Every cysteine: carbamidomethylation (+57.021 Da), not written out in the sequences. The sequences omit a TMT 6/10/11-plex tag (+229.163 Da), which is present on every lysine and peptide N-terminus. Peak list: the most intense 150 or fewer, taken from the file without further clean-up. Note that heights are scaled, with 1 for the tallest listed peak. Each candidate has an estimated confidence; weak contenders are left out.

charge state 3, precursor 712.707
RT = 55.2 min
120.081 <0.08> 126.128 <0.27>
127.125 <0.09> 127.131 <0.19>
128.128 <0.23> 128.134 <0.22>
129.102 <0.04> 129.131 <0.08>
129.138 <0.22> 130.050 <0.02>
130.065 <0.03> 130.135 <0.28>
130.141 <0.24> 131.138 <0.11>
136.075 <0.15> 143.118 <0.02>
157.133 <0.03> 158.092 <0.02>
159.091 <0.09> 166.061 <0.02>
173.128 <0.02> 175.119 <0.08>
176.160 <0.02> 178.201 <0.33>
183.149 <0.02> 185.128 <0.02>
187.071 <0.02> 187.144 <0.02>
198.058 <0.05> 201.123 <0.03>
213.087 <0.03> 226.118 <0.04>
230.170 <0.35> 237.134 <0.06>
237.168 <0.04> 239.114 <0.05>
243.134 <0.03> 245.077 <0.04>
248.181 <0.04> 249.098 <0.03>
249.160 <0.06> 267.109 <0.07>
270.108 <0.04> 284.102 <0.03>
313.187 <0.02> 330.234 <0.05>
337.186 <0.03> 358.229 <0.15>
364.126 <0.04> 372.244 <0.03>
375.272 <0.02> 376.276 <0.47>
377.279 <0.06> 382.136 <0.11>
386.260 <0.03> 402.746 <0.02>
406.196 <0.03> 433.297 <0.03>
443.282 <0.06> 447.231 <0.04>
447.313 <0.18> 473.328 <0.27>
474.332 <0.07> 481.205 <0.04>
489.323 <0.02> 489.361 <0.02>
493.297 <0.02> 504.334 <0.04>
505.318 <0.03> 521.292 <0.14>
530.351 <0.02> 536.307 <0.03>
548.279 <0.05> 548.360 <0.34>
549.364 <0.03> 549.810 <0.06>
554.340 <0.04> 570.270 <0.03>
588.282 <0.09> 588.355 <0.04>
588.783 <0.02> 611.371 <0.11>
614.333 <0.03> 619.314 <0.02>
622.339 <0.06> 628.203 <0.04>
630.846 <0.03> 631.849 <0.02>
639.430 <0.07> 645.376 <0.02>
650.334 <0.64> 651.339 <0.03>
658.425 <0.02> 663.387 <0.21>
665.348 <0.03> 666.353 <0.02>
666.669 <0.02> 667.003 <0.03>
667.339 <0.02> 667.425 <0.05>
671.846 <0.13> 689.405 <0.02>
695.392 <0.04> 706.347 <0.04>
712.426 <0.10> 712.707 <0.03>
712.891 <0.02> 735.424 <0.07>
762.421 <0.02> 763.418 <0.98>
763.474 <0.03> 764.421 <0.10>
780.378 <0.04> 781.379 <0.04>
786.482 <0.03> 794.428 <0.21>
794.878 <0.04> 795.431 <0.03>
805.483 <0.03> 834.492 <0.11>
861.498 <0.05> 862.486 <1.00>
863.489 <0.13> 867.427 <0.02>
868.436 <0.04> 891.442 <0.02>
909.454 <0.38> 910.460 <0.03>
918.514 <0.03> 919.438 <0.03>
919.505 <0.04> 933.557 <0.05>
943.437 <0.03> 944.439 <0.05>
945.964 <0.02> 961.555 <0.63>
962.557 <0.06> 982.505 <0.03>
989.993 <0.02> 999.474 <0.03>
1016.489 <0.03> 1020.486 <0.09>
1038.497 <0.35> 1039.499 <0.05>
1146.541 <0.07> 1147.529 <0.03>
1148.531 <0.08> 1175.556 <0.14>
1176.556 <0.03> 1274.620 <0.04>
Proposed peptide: QYELVVHEDMDTAK
Confidence: 0.99
Mods: only the fixed ones
Formula: C88[13C]8H152N20[15N]2O30S
Intensity explained: 74%
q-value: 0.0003
Source protein: NADPH--cytochrome P450 reductase (Por, P37040)
Protein positions: 244-257
Species: Mus musculus
Order not shown by the fragments: none
Annotation:
tag reporter: 126.13
tag reporter: 127.13
tag reporter: 127.13
tag reporter: 128.13
tag reporter: 128.13
tag reporter: 129.13
tag reporter: 129.14
tag reporter: 130.14
tag reporter: 130.14
tag reporter: 131.14
imm. Y: 136.08
tag ion: 230.17
int(VH): 237.13
int(HE-CO): 239.11
int(EL): 243.13
int(ED): 245.08
int(HE-H2O): 249.10
int(HE): 267.11
a1: 330.23
b1: 358.23
int(HED-H2O): 364.13
y1: 376.28
y1 13C: 377.28
int(HED): 382.14
int(YEL): 406.20
y2: 447.31
int(VHED): 481.21
a2: 493.30
b2: 521.29
y3-H2O: 530.35
y3: 548.36
y3 13C: 549.36
b7²⁺: 549.81
y8²⁺: 588.28
y8²⁺ 13C: 588.78
b8²⁺: 614.33
a3: 622.34
y4-H2O: 645.38
b3: 650.33
b3 13C: 651.34
y4: 663.39
b9²⁺: 671.85
prec³⁺: 712.71
a4: 735.42
b4: 763.42
b4 13C: 764.42
y5: 794.43
b11²⁺: 794.88
y5 13C: 795.43
a5: 834.49
b5: 862.49
b5 13C: 863.49
y6-H2O: 891.44
y6: 909.45
y6 13C: 910.46
a6: 933.56
b6: 961.56
b6 13C: 962.56
y7-H2O: 1020.49
y7: 1038.50
y7 13C: 1039.50
y8: 1175.56
y8 13C: 1176.56
y9: 1274.62

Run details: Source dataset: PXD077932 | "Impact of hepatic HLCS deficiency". Sample origin: Mus musculus. Sample conditions: run type: fraction series; material: liver; genotype: Hlcs floxed; time: 24 h fasted; tmt mix: eGFP-injected control and iCre-injected Hlcs liver knockout; fraction: 17. The peptides come from proteins digested with trypsin. The fragmentation method was HCD, and the measurements were made on Orbitrap Fusion Lumos.